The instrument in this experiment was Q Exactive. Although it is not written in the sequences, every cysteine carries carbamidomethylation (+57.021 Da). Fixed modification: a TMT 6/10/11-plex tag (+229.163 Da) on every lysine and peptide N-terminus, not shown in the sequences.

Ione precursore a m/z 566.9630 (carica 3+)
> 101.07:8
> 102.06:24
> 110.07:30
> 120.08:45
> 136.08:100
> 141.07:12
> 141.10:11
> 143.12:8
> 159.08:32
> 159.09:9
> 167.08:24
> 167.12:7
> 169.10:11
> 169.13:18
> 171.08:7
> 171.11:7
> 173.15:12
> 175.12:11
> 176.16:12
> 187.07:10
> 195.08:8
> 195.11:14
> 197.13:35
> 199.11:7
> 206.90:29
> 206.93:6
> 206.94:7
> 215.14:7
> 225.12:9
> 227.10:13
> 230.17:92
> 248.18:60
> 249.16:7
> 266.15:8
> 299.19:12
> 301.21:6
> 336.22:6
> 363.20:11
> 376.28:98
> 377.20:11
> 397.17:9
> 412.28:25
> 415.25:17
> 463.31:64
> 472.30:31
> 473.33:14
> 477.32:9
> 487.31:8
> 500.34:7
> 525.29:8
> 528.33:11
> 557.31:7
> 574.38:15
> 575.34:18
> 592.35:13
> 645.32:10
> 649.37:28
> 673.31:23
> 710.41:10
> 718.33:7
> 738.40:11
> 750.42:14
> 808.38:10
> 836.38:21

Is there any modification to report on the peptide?
Yes. Modification(s): phosphorylation on S1.

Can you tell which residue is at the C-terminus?
K (lysine).

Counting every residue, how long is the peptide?
Residues: 10.

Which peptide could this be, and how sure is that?
S[Phospho]IYYITGESK (confident)

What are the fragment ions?
102.06 → imm. E
136.08 → imm. Y
230.17 → intact tag
376.28 → y1
397.17 → b1
412.28 → b2-H3PO4
463.31 → y2
575.34 → b3-H3PO4
592.35 → y3
645.32 → a3
649.37 → y4
673.31 → b3
738.40 → b4-H3PO4
750.42 → y5
808.38 → a4
836.38 → b4